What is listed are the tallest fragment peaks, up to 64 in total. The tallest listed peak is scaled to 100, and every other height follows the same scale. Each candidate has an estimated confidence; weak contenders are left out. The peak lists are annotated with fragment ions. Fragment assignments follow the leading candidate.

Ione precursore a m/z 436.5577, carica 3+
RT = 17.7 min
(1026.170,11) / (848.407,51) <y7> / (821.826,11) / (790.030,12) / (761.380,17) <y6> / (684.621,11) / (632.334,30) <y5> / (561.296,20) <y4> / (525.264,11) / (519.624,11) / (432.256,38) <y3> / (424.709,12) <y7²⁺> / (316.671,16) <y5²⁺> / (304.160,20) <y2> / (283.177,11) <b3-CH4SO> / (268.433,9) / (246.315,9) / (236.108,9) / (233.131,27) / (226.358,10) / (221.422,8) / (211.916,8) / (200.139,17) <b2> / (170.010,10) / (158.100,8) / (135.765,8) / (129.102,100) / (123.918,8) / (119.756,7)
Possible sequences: {"AKM(ox)ISEAEKER": "99%"}
Molecular formula: C53H94N16O20S | Error: -2.9 ppm | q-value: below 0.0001 | Protein: Candidate bifunctional family GT51 beta-glycosyltransferase/PBP transpeptidase (Candidate murein polymerase) Glycosyltransferase family 51 (Fjoh_0889, A5FLJ8) | Position in protein: 248-258 | Protein's organism: Flavobacterium johnsoniae | Observed mass: 1306.651 Da | Order taken from the database: A1-K2, M3-I4, E10-R11

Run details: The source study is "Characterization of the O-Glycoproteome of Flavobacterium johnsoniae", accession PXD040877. The sample was taken from Flavobacterium johnsoniae UW101. Conditions of this sample: strain: UW101; extract: SDS-PAGE gel bands, trypsin digest. The digestion used trypsin. Instrument of acquisition: Orbitrap Fusion Lumos.